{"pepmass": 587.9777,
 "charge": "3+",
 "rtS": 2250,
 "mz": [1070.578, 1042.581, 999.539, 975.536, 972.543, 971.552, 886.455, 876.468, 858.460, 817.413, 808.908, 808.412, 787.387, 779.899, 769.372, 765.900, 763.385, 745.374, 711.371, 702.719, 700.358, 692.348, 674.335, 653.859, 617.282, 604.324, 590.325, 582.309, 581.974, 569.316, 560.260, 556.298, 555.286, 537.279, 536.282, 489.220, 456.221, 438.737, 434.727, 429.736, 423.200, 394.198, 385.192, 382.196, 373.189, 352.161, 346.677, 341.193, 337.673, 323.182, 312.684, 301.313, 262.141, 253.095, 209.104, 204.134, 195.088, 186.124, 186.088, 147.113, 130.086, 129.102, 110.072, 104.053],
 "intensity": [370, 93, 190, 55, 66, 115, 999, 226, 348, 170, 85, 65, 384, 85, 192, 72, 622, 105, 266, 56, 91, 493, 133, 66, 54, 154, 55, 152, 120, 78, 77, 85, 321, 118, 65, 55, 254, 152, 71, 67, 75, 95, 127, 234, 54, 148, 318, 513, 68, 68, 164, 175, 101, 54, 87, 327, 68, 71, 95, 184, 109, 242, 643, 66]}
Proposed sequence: ANIRNMSVIAHVDHGK [99%]
Mods: none
Elemental formula: C74H124N26O22S
Calculated mass: 1760.9104 Da
Error: +0.5 ppm
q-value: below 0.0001
Source protein: Elongation factor 2 (Eef2, P58252)
Residues: 17-32
Measured neutral mass: 1760.911 Da
Order not fixed by the main ion series: A1-N2, I3-N5
Annotated peaks:
y1: 147.113
y2: 204.134
y3: 341.193
y4: 456.221
y5: 555.286
y6: 692.348
y6^2: 346.677
y7: 763.385
y7^2: 382.196
y8: 876.468
y8^2: 438.737
y9: 975.536
b2: 186.088
b5: 569.316
b6: 700.358
b7: 787.387
b7^2: 394.198
b8: 886.455
b9: 999.539
b10: 1070.578
b11^2: 604.324
b12^2: 653.859
b13^2: 711.371
b14^2: 779.899
b15^2: 808.412
y1-H2O: 129.102
y1-NH3: 130.086
y2-H2O: 186.124
y3-H2O: 323.182
y5-H2O: 537.279
y6-H2O: 674.335
y6-H2O^2: 337.673
y7-H2O: 745.374
y7-H2O^2: 373.189
y8-H2O: 858.460
y8-H2O^2: 429.736
b7-H2O: 769.372
b7-H2O^2: 385.192
b8-H2O^2: 434.727
a9: 971.552
a10: 1042.581
precursor-H2O^3: 581.974
int(HG): 195.088
int(AH): 209.104
int(DH): 253.095
int(HVD): 352.161
int(AHVD): 423.200
int(RNMS): 489.220
M immonium: 104.053
H immonium: 110.072
precursor-H2O^3 M+1: 582.309
b15^2 M+1: 808.908

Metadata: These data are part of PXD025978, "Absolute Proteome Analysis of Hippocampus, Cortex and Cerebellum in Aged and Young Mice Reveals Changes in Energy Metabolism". Species of origin: Mus musculus. Sample details: strain: C57BL/10J; extract: SDS lysate, MED FASP LysC and trypsin digest. Enzymatic digestion was performed using trypsin. How were the spectra acquired? On Q Exactive HF, using HCD.